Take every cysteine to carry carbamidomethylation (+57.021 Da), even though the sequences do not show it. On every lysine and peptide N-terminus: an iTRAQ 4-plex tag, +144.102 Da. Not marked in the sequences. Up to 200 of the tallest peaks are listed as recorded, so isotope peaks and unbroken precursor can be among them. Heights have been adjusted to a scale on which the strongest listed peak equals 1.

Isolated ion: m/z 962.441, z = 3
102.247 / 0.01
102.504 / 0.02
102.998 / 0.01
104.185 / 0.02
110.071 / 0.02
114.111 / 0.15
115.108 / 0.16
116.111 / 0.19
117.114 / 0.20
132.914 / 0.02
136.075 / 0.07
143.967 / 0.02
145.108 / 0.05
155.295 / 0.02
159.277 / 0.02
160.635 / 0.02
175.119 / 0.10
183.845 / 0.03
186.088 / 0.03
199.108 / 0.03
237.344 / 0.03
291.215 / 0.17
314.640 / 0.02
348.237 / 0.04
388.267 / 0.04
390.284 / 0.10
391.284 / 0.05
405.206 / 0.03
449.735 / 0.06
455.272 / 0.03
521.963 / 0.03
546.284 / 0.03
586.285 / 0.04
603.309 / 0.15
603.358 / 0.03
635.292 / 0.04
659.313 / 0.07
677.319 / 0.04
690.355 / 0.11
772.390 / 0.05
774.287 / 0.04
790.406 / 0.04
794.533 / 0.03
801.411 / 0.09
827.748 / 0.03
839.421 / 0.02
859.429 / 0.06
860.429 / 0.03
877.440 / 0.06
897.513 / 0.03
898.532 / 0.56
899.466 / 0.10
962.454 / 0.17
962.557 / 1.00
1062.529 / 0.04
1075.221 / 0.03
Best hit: SSPSSSLSPGSGGTDSDSSYPPTPTTER
Certainty: fairly high
Modifications: only the fixed ones
Formula: C115[13C]3H185N32[15N]O51
Explained intensity: 35%
Bonds covered: 8 of 27
Taxon: Mus musculus
Measured neutral mass: 2884.301 Da
Order taken from the database: S1-S6, P9-Y20, P22-T23, P24-T25, T26-E27
Assignments: reporter at 114.111, reporter at 115.108, reporter at 116.111, reporter at 117.114, immonium Y at 136.075, tag ion at 145.108, y1 at 175.119, y3 at 405.206, y8^2+ at 449.735, y5-NH3 at 586.285, y5 at 603.309, b6-H2O at 659.313, b6 at 677.319, b7-H2O at 772.390, b7 at 790.406, y7 at 801.411, b8-H2O at 859.429, b8-H2O isotope at 860.429, b8 at 877.440

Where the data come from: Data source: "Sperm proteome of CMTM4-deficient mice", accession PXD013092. The sample was obtained from Mus musculus. Conditions of this sample: material: sperm; itraq mix: Cmtm4 knockout and wild type. Digestion enzyme: trypsin. Recorded on Q Exactive.